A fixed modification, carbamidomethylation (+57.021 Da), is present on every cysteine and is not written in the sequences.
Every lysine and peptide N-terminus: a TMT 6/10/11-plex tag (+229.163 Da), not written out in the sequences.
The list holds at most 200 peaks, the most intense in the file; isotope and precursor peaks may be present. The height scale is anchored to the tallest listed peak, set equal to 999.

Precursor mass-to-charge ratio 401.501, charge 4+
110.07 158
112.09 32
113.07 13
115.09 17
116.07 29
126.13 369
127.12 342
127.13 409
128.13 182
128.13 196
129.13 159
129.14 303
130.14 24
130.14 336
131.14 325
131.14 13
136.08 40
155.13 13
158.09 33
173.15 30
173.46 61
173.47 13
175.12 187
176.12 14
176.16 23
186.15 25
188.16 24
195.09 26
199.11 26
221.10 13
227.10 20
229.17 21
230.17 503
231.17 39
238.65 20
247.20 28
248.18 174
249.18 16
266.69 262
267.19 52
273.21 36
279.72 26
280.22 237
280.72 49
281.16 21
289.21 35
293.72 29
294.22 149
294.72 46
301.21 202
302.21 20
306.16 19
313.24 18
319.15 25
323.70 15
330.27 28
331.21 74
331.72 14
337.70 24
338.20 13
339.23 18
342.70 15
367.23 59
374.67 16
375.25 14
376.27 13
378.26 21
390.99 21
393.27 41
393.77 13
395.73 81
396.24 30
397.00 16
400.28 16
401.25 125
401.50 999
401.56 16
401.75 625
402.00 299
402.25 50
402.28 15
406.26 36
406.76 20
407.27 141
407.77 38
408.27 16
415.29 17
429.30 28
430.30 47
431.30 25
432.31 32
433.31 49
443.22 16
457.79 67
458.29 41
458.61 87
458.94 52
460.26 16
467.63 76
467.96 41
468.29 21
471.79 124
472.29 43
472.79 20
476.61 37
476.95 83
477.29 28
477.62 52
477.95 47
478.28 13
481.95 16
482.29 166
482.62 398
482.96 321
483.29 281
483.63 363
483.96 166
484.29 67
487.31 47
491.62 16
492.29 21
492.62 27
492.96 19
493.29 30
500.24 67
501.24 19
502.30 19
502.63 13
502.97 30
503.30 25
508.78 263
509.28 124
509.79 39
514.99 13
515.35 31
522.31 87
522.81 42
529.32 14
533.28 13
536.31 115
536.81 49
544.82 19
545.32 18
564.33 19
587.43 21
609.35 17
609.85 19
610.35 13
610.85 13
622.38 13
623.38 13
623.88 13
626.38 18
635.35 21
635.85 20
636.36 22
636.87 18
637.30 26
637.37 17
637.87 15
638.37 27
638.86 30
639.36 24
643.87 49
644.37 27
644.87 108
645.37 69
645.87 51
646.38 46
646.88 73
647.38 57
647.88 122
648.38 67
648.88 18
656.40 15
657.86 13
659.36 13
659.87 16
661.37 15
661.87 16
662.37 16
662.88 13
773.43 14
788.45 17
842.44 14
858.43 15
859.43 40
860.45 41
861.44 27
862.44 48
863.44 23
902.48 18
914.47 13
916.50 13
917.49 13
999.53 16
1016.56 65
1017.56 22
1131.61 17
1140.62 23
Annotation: y(1) at 175.12; y(2)++ at 266.69; y(3)++ at 331.21; y(4)++ at 395.73; y(5)++ at 460.26; y(6) at 1016.56; y(6)++ at 508.78; b(1) at 587.43; b(1)++ at 294.22; b(3)++ at 407.27; b(4)++ at 471.79; b(5)++ at 536.31; y(1)-NH3 at 158.09; y(2)-NH3 at 515.35; y(4)-NH3 at 773.43; y(5)-NH3 at 902.48; y(6)-NH3 at 999.53; precursor-H2O++++ at 397.00; precursor++++ at 401.50; internal PEEEK at 842.44; imm(R-NH3) at 112.09; cleaved tag at 230.17; reporter at 126.13; reporter at 127.12; reporter at 127.13; reporter at 128.13; reporter at 128.13; reporter at 129.13; reporter at 129.14; reporter at 130.14; reporter at 130.14; reporter at 131.14; reporter at 131.14; y(1) isotope at 176.12; cleaved tag isotope at 231.17; y(2)++ isotope at 267.19; b(1)++ isotope at 294.72; y(3)++ isotope at 331.72; y(4)++ isotope at 396.24; precursor++++ isotope at 401.75; precursor++++ 2nd isotope at 402.00; precursor++++ 3rd isotope at 402.25; b(3)++ isotope at 407.77; b(3)++ 2nd isotope at 408.27; b(4)++ isotope at 472.29; b(4)++ 2nd isotope at 472.79; y(6)++ isotope at 509.28; y(6)++ 2nd isotope at 509.79; b(5)++ isotope at 536.81; y(6) isotope at 1017.56
Top candidate: KPEEEKR - secure, 99%
Modifications: only the fixed ones
Monoisotopic mass: 1601.9709 Da
Share of listed intensity explained: 52%
Cleavages seen: 6 of 6
Measured neutral mass: 1601.975 Da
Residues the ladder does not order: none

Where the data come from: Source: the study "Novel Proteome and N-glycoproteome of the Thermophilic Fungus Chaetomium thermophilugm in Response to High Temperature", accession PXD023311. Organism: Thermochaetoides thermophila. Experimental condition: strain: CGMCC 3.17990; material: mycelium; medium: CCM medium; time: 3 days growth; temperature: 30, 50 and 55 °C mixed in one TMT set; fraction: 15. The digestion used trypsin. The spectra come from Q Exactive Plus, and fragmentation was by HCD.